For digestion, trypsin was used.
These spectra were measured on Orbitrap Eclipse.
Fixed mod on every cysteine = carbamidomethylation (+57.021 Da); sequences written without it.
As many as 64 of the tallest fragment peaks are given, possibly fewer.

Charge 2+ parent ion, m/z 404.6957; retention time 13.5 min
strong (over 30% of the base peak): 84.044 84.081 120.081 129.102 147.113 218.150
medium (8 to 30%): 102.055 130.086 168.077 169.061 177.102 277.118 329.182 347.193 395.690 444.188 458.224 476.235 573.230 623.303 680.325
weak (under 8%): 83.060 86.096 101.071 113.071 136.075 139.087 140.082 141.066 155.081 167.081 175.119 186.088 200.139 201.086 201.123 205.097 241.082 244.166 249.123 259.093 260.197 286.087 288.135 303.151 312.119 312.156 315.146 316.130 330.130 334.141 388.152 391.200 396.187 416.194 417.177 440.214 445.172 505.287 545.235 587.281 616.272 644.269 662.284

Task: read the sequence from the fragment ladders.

The neutral mass is 807.377 Da for the 2+ precursor at m/z 404.6957.

y series, read from the C-terminus, beginning at water plus a proton (19.018):
y1 147.113: +128.095 = K
y2 218.150: +71.037 = A
y3 347.193: +129.043 = E
y4 476.235: +129.042 = E
y5 623.303: +147.068 = F
y6 680.325: +57.022 = G
From the final y ion to the whole peptide (MH+): 128.06 = Q

b series read N-terminus first; origin at a proton (1.007):
b2 186.088: +185.081 = possibly A + N, or G + Q
b? 662.284: +476.196 = an unresolved gap
From the last b ion to the whole peptide (MH+, less water): 128.09 = K

Assigned peptide QGFEEAK, theoretical mass 807.376 Da.

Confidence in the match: 0.99
Identified fragments: 84.044 [Imm-E-H2O], 84.081 [Imm-K-NH3], 101.071 [a1], 102.055 [Imm-E], 120.081 [Imm-F], 129.102 [y1-H2O], 130.086 [y1-NH3], 147.113 [y1], 168.077 [b2-H2O], 169.061 [b2-NH3], 177.102 [internal-GF-CO], 186.088 [b2], 200.139 [y2-H2O], 201.086 [internal-EA], 201.123 [y2-NH3], 205.097 [internal-GF], 218.150 [y2], 241.082 [internal-EE-H2O], 249.123 [internal-FE-CO], 259.093 [internal-EE], 277.118 [internal-FE], 303.151 [y5-H2O 2+], 312.119 [internal-EEA-H2O], 312.156 [y5 2+], 315.146 [b3-H2O], 316.130 [b3-NH3], 329.182 [y3-H2O], 330.130 [internal-EEA], 334.141 [internal-GFE], 347.193 [y3], 395.690 [parent-H2O 2+], 444.188 [b4-H2O], 445.172 [b4-NH3], 458.224 [y4-H2O], 476.235 [y4], 573.230 [b5-H2O], 623.303 [y5], 644.269 [b6-H2O], 662.284 [b6], 680.325 [y6]